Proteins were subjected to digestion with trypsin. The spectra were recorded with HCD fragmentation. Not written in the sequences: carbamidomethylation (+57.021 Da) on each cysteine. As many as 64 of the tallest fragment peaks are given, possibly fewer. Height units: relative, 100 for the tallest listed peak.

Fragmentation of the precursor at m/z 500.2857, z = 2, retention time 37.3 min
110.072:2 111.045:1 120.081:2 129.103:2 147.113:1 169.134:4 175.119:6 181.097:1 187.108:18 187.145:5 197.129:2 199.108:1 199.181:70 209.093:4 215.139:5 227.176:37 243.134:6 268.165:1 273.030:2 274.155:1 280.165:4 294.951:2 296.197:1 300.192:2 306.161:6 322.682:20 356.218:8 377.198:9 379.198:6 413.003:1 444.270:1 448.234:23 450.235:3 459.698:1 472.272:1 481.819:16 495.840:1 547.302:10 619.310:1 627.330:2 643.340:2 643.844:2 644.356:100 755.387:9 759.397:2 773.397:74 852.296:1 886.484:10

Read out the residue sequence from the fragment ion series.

Charge 2+ and m/z 500.2857 put the neutral mass of the precursor at 998.557 Da.

y ladder, read from the C-terminal end, beginning with water plus a proton (19.018):
y1 175.119: +156.101 = R
y2 306.161: +131.042 = M
y3 377.198: +71.037 = A
y4 448.234: +71.036 = A
y5 547.302: +99.068 = V
y6 644.356: +97.054 = P
y7 773.397: +129.041 = E
y8 886.484: +113.087 = L/I
Step from the final y ion to the whole peptide (MH+): 113.08 = L/I

b series read N-terminus first; origin at a proton (1.007):
b2 227.176: +226.169 = possibly L/I + L/I
b3 356.218: +129.042 = E

Calculated mass 998.558 Da; matched peptide IIEPVAAMR. Telling L from I takes more than these masses.

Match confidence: 99%
Marked peaks: int(PV-CO) at 169.134; y1 at 175.119; int(PV) at 197.129; a2 at 199.181; int(IE-CO) at 215.139; b2 at 227.176; int(IE) at 243.134; int(PVA) at 268.165; y5++ at 274.155; y2 at 306.161; y6++ at 322.682; b3 at 356.218; y3 at 377.198; y4 at 448.234; y5 at 547.302; y6-NH3 at 627.330; y6 at 644.356; y7-H2O at 755.387; y7 at 773.397; y8 at 886.484